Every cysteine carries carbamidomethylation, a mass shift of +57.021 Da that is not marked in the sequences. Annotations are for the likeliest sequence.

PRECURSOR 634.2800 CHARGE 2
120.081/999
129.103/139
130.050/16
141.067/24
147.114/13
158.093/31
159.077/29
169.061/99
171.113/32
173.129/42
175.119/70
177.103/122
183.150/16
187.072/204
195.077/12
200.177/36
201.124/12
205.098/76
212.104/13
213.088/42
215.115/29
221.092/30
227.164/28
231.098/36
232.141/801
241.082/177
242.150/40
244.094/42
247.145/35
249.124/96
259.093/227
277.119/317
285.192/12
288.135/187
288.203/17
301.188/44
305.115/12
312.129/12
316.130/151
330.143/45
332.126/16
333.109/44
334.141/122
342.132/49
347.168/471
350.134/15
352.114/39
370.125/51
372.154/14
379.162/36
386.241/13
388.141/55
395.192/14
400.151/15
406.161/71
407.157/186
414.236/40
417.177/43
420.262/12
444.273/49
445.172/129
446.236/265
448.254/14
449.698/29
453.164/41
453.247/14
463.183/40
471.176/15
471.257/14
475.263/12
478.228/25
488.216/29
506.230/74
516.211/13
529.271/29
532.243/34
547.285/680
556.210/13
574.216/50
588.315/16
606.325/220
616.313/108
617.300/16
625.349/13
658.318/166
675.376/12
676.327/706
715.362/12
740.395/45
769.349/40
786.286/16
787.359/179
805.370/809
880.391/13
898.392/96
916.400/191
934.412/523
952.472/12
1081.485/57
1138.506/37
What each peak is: 120.08 = imm(F) | 158.09 = y1-NH3 | 159.08 = a2 | 169.06 = b2-H2O | 173.13 = TV-CO internal | 175.12 = y1 | 177.10 = GF-CO internal | 187.07 = b2 | 201.12 = TV internal | 205.10 = GF internal | 213.09 = ET-H2O internal | 215.12 = y2-NH3 | 231.10 = ET internal | 232.14 = y2 | 241.08 = EE-H2O internal | 249.12 = FE-CO internal | 259.09 = EE internal | 277.12 = FE internal | 316.13 = b3-H2O | 330.14 = y3-NH3 | 334.14 = b3 | 347.17 = y3 | 406.16 = FEE internal | 445.17 = b4-H2O | 446.24 = y4 | 463.18 = b4 | 529.27 = y5-H2O | 532.24 = y9-H2O++ | 547.29 = y5 | 574.22 = b5-H2O | 658.32 = y6-H2O | 676.33 = y6 | 787.36 = y7-H2O | 805.37 = y7 | 916.40 = y8-H2O | 934.41 = y8 | 1081.49 = y9 | 1138.51 = y10
Candidate: EGFEEETVDGR [confident]
Elemental formula: C52H78N14O23
Calculated mass: 1266.5364 Da
Matched intensity: 78%
Bonds covered: 10 of 10
Source protein: Cellular retinoic acid-binding protein 1 (CRABP1, P29762)
Position in protein: 70-80
Taxon: Homo sapiens
Precursor neutral mass: 1266.545 Da
Stretches of unproven order: none

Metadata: Organism(s): Homo sapiens. Spectra were acquired by HCD fragmentation.